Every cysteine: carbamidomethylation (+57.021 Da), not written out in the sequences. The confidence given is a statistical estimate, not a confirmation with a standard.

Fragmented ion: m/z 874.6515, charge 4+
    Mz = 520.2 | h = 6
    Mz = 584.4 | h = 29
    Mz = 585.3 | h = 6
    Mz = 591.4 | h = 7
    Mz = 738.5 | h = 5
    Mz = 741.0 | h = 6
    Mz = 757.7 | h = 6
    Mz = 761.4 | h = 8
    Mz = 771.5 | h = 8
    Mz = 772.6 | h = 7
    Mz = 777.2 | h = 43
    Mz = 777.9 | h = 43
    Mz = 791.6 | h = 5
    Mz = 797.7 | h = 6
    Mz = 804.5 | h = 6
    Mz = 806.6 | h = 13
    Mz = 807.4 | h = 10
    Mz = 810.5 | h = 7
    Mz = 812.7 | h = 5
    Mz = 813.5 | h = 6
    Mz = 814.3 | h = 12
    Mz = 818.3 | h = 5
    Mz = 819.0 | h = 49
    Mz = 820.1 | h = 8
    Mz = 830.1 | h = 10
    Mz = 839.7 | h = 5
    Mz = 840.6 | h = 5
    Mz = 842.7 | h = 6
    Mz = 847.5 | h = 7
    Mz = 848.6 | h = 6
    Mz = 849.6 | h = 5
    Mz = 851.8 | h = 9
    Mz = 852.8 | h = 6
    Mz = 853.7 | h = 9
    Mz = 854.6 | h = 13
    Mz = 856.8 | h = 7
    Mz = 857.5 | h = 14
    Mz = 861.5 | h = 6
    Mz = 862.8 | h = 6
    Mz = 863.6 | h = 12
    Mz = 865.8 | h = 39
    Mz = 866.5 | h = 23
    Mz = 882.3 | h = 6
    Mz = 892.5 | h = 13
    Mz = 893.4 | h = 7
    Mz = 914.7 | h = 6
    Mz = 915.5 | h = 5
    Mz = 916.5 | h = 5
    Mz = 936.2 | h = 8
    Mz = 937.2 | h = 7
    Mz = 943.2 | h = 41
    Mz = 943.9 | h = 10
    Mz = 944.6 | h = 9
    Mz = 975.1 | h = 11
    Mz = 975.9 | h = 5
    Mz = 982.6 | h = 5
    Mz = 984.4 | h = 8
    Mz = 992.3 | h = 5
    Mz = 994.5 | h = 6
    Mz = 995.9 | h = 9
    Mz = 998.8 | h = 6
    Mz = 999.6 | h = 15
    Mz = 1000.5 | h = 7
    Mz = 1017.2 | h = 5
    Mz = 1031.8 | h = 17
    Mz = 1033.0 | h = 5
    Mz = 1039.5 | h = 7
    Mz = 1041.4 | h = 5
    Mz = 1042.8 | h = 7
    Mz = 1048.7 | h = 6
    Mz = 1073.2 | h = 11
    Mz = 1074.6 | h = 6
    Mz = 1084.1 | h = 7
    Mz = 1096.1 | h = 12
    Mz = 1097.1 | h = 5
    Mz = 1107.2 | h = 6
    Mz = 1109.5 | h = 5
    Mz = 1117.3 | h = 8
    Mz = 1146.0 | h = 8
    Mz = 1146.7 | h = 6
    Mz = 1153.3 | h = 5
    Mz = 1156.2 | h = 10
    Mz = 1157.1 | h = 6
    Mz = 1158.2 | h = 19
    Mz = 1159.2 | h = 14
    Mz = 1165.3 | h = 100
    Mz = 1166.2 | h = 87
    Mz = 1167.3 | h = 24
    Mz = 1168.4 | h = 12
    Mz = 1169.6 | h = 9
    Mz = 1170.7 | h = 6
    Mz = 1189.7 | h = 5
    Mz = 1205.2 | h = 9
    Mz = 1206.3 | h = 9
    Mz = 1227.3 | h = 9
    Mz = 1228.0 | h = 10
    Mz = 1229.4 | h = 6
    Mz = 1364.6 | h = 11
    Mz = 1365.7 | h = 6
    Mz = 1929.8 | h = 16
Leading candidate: FRCPEAMFQPSFLGMESSGIHETTYNSIMK (low); FRCPEAMFQPSFLGMESSGLHETTYNSIMK (low)
Leucine and isoleucine cannot be told apart here.
Neutral mass: 3494.577 Da
Matched peaks under the best match:
943.2 y17^2+
1073.2 y19^2+
1165.3 y21^2+
777.2 y21^3+
1229.4 y22^2+
761.4 b6
892.5 b7
1039.5 b8
584.4 b9^2+
806.6 b13^2+
1156.2 y21-H2O^2+
999.6 y18^2+ or b17-H2O^2+
893.4 b7 13C

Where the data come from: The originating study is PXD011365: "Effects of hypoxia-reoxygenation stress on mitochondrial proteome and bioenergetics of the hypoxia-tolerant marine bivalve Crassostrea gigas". The sample comes from Magallana gigas. Conditions of this sample: material: gill mitochondria; extract: phosphoprotein-enriched mitochondrial proteins. The peptides come from proteins digested with trypsin. The fragment scans are low resolution (about ±0.5 m/z).